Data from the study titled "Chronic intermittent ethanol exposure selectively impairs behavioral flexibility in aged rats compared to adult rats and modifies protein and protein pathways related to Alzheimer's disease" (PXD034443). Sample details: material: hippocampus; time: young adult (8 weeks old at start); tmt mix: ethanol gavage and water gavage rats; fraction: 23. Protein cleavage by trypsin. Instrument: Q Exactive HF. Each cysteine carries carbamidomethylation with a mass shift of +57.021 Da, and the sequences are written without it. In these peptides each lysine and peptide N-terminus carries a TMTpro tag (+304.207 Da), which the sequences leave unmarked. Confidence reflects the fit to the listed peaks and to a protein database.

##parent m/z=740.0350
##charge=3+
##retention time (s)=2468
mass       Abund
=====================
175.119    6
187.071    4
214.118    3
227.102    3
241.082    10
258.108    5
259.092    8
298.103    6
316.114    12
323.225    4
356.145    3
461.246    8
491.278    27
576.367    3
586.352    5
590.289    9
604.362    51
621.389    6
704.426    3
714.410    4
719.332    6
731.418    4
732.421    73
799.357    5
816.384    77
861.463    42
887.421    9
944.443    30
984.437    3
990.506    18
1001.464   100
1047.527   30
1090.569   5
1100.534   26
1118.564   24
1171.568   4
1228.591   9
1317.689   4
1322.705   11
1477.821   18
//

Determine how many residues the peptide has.
19 residues in total.

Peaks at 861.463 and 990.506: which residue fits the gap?
The two peaks differ by 129.043; this matches glutamate (E), residue mass 129.043.

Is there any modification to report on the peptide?
No, nothing to report.

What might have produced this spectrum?
GELQEEGAVGGAPEETGQR
Match confidence: confident

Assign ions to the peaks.
175.12 y1
187.07 internal EG
214.12 internal VGG
227.10 internal PE
241.08 internal EE-H2O
258.11 internal QE
259.09 internal EE
298.10 internal EEG-H2O
316.11 internal EEG
356.15 internal PEE
461.25 y4
491.28 b2
576.37 a3
586.35 b3-H2O
590.29 y5
604.36 b3
704.43 a4
714.41 b4-H2O
719.33 y6
732.42 b4
799.36 y7-NH3
816.38 y7
861.46 b5
887.42 y8
944.44 y9
984.44 y10-NH3
990.51 b6
1001.46 y10
1047.53 b7
1090.57 a8
1100.53 y11
1118.56 b8
1171.57 y12
1228.59 y13

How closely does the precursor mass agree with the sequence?
Taking 740.0351 as the calculated m/z, the error equals -0.1 ppm.

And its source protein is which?
Pecanex-like protein (Pcnx3, D3ZSQ1), residues 558 to 576 (not unique: other genes encoding it, 1).